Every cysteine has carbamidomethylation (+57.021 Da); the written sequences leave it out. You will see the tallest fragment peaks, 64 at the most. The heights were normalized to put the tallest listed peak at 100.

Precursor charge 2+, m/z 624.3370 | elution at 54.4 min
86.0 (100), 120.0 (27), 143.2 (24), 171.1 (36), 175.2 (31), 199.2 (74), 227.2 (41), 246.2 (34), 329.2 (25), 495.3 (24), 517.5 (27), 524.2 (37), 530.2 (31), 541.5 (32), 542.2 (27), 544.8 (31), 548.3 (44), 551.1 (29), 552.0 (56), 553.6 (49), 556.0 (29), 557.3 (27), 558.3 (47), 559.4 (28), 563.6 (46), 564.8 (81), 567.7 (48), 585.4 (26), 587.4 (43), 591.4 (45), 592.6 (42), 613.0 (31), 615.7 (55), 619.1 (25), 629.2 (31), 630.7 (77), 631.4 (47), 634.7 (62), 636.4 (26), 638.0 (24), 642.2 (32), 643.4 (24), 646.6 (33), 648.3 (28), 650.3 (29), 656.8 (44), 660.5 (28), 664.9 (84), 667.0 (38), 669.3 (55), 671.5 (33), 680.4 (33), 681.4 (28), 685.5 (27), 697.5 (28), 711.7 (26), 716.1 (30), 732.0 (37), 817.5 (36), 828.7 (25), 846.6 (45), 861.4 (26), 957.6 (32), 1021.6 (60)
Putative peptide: LIGM[+15.9949]TELIDAR [0.99]
Modified residues: oxidation on M4 | Mass error: +0.3 ppm | Explained intensity: 15% | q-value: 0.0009 | Stretches of unproven order: G3-M4, T5-E6, L7-D9
Peak identities:
86.0 100 ?
120.0 27 ?
143.2 24 ?
171.1 36 ?
175.2 31 y1
199.2 74 a2
227.2 41 b2
246.2 34 y2
329.2 25 ?
495.3 24 ?
517.5 27 ?
524.2 37 ?
530.2 31 ?
541.5 32 ?
542.2 27 ?
544.8 31 ?
548.3 44 ?
551.1 29 ?
552.0 56 ?
553.6 49 ?
556.0 29 ?
557.3 27 ?
558.3 47 ?
559.4 28 ?
563.6 46 ?
564.8 81 ?
567.7 48 ?
585.4 26 ?
587.4 43 y5
591.4 45 ?
592.6 42 ?
613.0 31 ?
615.7 55 precursor-H2O++
619.1 25 ?
629.2 31 ?
630.7 77 ?
631.4 47 ?
634.7 62 ?
636.4 26 ?
638.0 24 ?
642.2 32 ?
643.4 24 ?
646.6 33 ?
648.3 28 ?
650.3 29 ?
656.8 44 ?
660.5 28 ?
664.9 84 ?
667.0 38 ?
669.3 55 ?
671.5 33 ?
680.4 33 ?
681.4 28 ?
685.5 27 ?
697.5 28 ?
711.7 26 ?
716.1 30 ?
732.0 37 ?
817.5 36 y7
828.7 25 ?
846.6 45 ?
861.4 26 ?
957.6 32 ?
1021.6 60 y9

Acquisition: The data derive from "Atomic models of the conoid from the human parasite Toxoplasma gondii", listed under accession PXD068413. Species of origin: Toxoplasma gondii. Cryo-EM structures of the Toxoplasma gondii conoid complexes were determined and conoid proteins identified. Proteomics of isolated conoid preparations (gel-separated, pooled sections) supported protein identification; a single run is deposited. Proteins were proteolysed with trypsin. The peptides were measured on Orbitrap Eclipse. Fragment masses are of low resolution, good to about 0.5 m/z.